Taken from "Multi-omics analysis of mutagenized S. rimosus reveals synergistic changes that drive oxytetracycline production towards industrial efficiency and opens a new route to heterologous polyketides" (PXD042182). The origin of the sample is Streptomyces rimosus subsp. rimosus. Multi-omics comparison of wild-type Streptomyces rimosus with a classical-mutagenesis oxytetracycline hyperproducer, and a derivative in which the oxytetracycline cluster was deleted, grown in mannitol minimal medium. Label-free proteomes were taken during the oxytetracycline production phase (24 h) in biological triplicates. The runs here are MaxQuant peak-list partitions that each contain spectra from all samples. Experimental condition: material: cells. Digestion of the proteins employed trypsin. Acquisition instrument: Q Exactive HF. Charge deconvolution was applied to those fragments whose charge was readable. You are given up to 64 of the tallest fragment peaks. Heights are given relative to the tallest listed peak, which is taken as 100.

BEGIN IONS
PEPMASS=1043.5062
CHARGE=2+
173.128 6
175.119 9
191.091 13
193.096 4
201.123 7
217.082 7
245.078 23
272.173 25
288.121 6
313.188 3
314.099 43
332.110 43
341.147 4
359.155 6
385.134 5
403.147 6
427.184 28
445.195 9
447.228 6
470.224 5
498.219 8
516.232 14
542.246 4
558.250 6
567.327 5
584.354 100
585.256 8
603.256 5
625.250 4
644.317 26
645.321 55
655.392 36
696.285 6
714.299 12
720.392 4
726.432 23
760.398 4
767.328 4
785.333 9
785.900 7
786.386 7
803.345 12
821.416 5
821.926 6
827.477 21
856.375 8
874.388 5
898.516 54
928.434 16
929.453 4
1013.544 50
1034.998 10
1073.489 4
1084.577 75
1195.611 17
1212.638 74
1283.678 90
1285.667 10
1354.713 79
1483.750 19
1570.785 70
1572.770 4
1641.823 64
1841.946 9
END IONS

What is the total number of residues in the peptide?
Length: 21 residues.

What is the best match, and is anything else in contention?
{"DESIASEAAQADATAAPSKPR": "99%"}

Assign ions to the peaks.
173.128: int SI-CO, 175.119: y1, 201.123: int SI, 217.082: a2, 245.078: b2, 272.173: y2, 288.121: int ASE, 313.188: int PSK, 314.099: b3-H2O, 332.110: b3, 359.155: int ASEA, 427.184: b4-H2O, 445.195: b4, 498.219: b5-H2O, 516.232: b5, 567.327: y5-NH3, 584.354: y5, 585.256: b6-H2O, 655.392: y6, 714.299: b7-H2O, 726.432: y7, 785.333: b8-H2O, 785.900: y16++, 803.345: b8, 821.416: y17++, 827.477: y8, 856.375: b9-H2O, 874.388: b9, 898.516: y9, 1013.544: y10, 1034.998: p-NH3++, 1073.489: b11, 1084.577: y11, 1195.611: y12-NH3, 1212.638: y12, 1283.678: y13, 1354.713: y14, 1483.750: y15, 1570.785: y16, 1641.823: y17, 1841.946: y19

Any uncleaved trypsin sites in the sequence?
It has none.

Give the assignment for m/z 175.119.
m/z 175.119 corresponds to y1, i.e. the last residue (R), charge 1+.

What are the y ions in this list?
y1, y2, y5, y6, y7, y8, y9, y10, y11, y12, y13, y14, y15, y16, y17 and y19.

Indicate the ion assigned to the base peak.
The ion at m/z 584.354 is y5, corresponding to the last 5 residues (PSKPR), charge 1+.